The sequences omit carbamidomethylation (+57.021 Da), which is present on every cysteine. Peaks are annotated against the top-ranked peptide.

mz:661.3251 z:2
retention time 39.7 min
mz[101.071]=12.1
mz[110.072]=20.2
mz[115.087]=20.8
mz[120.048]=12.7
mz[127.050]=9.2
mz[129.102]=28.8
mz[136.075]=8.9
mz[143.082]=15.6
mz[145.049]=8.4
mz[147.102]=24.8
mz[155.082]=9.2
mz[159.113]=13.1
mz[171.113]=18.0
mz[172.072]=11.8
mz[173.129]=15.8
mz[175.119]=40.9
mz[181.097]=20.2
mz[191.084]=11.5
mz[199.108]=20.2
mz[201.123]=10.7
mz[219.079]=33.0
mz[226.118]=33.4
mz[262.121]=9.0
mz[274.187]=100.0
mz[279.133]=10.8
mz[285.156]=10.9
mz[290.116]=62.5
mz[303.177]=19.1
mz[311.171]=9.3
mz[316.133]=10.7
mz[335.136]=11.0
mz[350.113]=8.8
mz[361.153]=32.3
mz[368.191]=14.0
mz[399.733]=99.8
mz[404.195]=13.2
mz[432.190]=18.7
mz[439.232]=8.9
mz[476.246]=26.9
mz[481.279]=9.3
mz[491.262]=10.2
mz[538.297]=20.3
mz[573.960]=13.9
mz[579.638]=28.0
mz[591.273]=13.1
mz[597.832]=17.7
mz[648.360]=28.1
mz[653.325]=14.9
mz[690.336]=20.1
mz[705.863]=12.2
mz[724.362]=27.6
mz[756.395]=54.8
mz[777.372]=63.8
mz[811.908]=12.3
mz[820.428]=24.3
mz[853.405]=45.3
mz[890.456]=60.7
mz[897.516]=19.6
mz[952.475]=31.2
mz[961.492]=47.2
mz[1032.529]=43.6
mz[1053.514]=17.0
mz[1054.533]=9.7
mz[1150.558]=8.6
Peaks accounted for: 175.119 (y1 +R) | 274.187 (y2 +V) | 476.246 (y4 +SD) | 591.273 (y5 +D) | 690.336 (y6 +V) | 777.372 (y7 +S) | 890.456 (y8 +L) | 961.492 (y9 +A) | 1032.529 (y10 +A) | 143.082 (b2 +AA) | 290.116 (b3 +M(ox)) | 361.153 (b4 +A) | 432.190 (b5 +A) | 226.118 (b3-CH4SO) | 368.191 (b5-CH4SO) | 481.279 (b6-CH4SO) | 115.087 (a2) | 262.121 (a3) | 404.195 (a5)
Proposed sequence: AAM(ox)AALSVDSDVR - 99%
Formula: C53H92N16O21S | Calculated mass: 1320.6344 Da | Error: +1.0 ppm | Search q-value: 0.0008 | Source protein: SAM domain-containing protein (CHLRE_16g687966v5, A0A2K3CW66) | Residues: 339-351 | Neutral mass: 1320.636 Da

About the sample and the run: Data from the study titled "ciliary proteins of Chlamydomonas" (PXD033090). This sample is of Chlamydomonas reinhardtii origin. Cleavage enzyme: trypsin. Fragmentation was carried out by HCD, with Q Exactive HF as the instrument.